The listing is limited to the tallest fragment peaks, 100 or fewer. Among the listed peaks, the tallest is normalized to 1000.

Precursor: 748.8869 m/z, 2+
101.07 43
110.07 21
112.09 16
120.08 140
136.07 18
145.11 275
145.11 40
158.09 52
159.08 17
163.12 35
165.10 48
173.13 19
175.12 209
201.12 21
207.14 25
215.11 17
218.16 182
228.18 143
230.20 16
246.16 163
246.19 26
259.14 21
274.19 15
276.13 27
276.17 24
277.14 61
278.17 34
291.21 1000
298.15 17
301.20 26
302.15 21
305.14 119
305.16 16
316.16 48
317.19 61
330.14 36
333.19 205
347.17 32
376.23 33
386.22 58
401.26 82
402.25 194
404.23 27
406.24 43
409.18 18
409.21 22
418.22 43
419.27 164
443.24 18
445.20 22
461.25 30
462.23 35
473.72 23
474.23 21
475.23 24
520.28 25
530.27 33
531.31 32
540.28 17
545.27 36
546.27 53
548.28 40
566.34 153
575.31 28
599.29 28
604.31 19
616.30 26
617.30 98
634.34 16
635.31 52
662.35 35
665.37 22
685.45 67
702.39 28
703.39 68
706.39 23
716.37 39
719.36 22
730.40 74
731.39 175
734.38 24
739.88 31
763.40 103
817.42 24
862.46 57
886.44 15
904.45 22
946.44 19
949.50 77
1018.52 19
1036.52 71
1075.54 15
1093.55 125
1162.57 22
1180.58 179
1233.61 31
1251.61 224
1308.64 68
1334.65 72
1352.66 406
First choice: [iTRAQ4plex]-TASGSSVTSLEGTR
Confidence: near certain, 99%
Modifications: an iTRAQ 4-plex tag on the N-terminus
Precursor mass error: -0.5 ppm
Share of listed intensity explained: 41%
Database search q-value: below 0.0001
Residues the ladder does not order: none
Labelled peaks:
175.12 → y1
276.17 → y2
333.19 → y3
462.23 → y4
575.31 → y5
662.35 → y6
763.40 → y7
862.46 → y8
949.50 → y9
1036.52 → y10
1093.55 → y11
1180.58 → y12
1251.61 → y13
246.16 → b1
317.19 → b2
404.23 → b3
461.25 → b4
548.28 → b5
635.31 → b6
734.38 → b7
158.09 → y1-NH3
259.14 → y2-NH3
316.16 → y3-NH3
445.20 → y4-NH3
1018.52 → y10-H2O
1075.54 → y11-H2O
1162.57 → y12-H2O
1233.61 → y13-H2O
386.22 → b3-H2O
443.24 → b4-H2O
530.27 → b5-H2O
617.30 → b6-H2O
716.37 → b7-H2O
817.42 → b8-H2O
904.45 → b9-H2O
218.16 → a1
376.23 → a3
520.28 → a5
706.39 → a7
739.88 → prec-H2O^2+
112.09 → immonium R-NH3
145.11 → tag ion

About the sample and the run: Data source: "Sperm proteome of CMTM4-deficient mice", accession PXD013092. The sample material stems from Mus musculus. Sample conditions: material: sperm; itraq mix: Cmtm4 knockout and wild type. Cleaved with trypsin. The peptides were measured on Q Exactive.